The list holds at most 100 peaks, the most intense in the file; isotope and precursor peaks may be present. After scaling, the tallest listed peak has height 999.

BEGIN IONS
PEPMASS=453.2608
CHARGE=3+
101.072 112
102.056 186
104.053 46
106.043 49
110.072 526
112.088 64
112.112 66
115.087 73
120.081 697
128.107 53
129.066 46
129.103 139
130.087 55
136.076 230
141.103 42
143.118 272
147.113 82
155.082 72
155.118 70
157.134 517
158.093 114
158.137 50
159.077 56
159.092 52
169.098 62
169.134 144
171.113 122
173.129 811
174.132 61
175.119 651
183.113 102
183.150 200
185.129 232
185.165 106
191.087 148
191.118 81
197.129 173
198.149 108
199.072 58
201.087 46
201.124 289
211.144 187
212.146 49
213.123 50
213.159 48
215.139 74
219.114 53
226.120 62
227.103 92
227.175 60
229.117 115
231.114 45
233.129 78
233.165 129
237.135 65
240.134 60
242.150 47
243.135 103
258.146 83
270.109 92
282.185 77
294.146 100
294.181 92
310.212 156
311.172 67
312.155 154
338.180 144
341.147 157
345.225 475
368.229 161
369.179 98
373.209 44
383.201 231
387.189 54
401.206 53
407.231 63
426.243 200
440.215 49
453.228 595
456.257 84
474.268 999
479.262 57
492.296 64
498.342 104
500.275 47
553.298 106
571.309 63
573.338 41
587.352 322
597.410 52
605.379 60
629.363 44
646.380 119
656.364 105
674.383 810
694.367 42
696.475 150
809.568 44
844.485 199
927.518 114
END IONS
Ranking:
#1 ALESLGISLEAVR: almost certain
PTMs: none
Elemental formula: C59H104N16O20
Intensity explained: 35%
Source protein: ATP-dependent Clp protease ATP-binding subunit ClpC1 (clpC4, A0ABY3Z1N9)
Position in protein: 48-60
Protein's organism: Streptomyces rimosus
Measured neutral mass: 1356.761 Da
Fragment ions: 175.119 y1 +R, 345.225 y3 +AV, 474.268 y4 +E, 587.352 y5 +L, 294.181 y5(2+), 674.383 y6 +S, 844.485 y8 +GI, 185.129 b2 +AL, 401.206 b4 +ES, 571.309 b6 +LG, 158.093 y1-NH3, 456.257 y4-H2O, 553.298 b6-H2O, 157.134 a2, 373.209 a4, 240.134 int(SLG-H2O), 258.146 int(SLG), 387.189 int(ESLG), 102.056 imm(E), 112.088 imm(R-NH3), 158.137 a2 isotope

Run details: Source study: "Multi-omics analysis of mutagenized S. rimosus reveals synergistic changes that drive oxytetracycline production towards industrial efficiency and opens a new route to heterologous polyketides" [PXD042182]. Organism: Streptomyces rimosus subsp. rimosus. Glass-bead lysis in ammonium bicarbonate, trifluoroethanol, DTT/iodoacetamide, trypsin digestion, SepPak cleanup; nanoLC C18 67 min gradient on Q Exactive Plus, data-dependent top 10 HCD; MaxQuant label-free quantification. Digestion enzyme: trypsin. The software merged each recognised isotope cluster into one peak at charge 1.